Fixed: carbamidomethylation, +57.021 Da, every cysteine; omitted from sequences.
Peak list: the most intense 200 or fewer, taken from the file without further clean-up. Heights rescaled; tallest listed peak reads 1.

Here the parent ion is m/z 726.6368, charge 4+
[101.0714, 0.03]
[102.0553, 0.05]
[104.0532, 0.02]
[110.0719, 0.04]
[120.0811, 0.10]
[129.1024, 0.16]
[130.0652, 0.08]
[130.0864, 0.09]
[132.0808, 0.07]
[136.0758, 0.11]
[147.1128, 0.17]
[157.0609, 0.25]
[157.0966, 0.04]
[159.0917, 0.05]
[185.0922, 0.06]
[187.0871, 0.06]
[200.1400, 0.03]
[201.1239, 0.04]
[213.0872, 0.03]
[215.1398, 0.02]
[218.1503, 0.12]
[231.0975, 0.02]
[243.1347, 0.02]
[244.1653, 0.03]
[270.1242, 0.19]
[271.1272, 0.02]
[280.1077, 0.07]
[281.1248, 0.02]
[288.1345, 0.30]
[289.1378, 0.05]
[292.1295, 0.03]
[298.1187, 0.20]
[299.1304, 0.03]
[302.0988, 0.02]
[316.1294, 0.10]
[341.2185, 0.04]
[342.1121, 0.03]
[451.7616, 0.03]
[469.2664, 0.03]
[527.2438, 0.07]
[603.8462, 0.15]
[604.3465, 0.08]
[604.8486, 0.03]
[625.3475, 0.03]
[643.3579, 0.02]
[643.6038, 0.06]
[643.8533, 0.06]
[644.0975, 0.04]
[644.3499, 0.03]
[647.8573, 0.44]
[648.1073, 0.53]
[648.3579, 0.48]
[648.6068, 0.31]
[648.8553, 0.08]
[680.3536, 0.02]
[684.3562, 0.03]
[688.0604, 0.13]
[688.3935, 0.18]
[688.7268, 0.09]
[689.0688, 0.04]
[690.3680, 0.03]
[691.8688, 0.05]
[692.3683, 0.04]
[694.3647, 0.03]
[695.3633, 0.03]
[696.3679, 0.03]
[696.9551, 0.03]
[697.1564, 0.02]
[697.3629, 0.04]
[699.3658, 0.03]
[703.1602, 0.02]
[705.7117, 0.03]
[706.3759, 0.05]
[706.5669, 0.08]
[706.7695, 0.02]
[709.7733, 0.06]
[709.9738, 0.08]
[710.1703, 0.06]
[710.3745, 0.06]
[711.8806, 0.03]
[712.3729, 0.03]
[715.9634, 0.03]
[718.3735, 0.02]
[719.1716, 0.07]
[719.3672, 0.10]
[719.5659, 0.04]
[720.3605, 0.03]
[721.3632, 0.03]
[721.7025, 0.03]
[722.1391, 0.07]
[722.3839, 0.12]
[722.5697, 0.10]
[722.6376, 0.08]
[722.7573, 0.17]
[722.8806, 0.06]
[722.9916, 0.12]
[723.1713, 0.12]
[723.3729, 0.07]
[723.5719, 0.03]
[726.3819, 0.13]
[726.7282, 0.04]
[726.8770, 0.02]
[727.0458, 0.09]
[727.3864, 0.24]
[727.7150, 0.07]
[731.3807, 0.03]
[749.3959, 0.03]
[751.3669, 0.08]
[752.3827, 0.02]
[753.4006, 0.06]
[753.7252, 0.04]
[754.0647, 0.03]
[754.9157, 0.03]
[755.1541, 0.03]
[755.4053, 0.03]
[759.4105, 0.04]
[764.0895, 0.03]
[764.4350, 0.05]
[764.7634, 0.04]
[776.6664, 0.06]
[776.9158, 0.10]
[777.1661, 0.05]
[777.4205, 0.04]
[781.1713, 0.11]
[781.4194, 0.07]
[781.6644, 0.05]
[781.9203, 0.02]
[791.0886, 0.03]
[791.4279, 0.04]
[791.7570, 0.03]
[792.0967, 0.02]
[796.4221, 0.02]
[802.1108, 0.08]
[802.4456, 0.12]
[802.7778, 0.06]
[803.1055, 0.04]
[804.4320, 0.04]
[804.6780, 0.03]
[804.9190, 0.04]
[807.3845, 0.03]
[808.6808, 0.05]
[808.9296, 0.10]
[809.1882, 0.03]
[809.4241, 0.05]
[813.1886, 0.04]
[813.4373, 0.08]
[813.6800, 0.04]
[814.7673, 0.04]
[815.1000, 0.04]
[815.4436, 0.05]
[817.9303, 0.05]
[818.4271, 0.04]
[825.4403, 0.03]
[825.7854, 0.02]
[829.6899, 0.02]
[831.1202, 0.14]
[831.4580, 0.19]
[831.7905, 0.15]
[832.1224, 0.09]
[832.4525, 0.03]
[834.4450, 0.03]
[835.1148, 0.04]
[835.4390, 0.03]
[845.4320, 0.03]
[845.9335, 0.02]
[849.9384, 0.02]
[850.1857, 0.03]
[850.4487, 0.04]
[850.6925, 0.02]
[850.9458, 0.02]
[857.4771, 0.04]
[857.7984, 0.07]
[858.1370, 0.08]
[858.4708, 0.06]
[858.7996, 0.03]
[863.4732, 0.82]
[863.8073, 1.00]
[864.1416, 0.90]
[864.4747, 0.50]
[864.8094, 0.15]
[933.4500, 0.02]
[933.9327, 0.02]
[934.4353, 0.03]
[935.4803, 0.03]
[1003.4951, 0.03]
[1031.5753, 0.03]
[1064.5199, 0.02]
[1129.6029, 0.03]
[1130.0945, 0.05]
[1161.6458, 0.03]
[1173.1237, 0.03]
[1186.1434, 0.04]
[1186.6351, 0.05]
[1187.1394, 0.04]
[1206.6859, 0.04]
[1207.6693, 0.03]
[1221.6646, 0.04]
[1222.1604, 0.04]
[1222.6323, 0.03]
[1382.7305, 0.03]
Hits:
#1 EWPSNLDLRKELSEPSSTRIYAIAK (confidence 90%)
Modified residues: none | Chemical formula: C129H207N35O41 | Calculated monoisotopic mass: 2902.5189 Da | Precursor mass error: -0.3 ppm | Matched intensity: 53% | Taxon: Homo sapiens
Peak annotations:
* 102.0553 = a1+
* 129.1024 = y1-H2O+
* 130.0864 = y1-NH3+
* 136.0758 = imm. Y
* 147.1128 = y1+
* 159.0917 = imm. W
* 200.1400 = y2-H2O+
* 201.1239 = y2-NH3+
* 218.1503 = y2+
* 288.1345 = a2+
* 289.1378 = a2+ isotope
* 298.1187 = b2-H2O+
* 316.1294 = b2+
* 527.2438 = int PSNLD
* 603.8462 = y11++
* 604.3465 = y11++ isotope
* 604.8486 = y11++ 2nd isotope
* 647.8573 = y23++++
* 648.1073 = y23++++ isotope
* 648.3579 = y23++++ 2nd isotope
* 648.6068 = y23++++ 3rd isotope
* 688.0604 = y18+++
* 688.3935 = y18+++ isotope
* 688.7268 = y18+++ 2nd isotope
* 711.8806 = y13++
* 722.1391 = p-H2O++++
* 722.3839 = p-NH3++++
* 722.6376 = p-NH3++++ isotope
* 802.1108 = y21+++
* 802.4456 = y21+++ isotope
* 802.7778 = y21+++ 2nd isotope
* 803.1055 = y21+++ 3rd isotope
* 831.1202 = y22+++
* 831.4580 = y22+++ isotope
* 831.7905 = y22+++ 2nd isotope
* 832.1224 = y22+++ 3rd isotope
* 863.4732 = y23+++
* 863.8073 = y23+++ isotope
* 864.1416 = y23+++ 2nd isotope
* 864.4747 = y23+++ 3rd isotope
* 1206.6859 = y11+
* 1222.6323 = b10-NH3+

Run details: Material from Homo sapiens was analysed. Proteins were proteolysed with trypsin. Tandem mass spectra were obtained by HCD.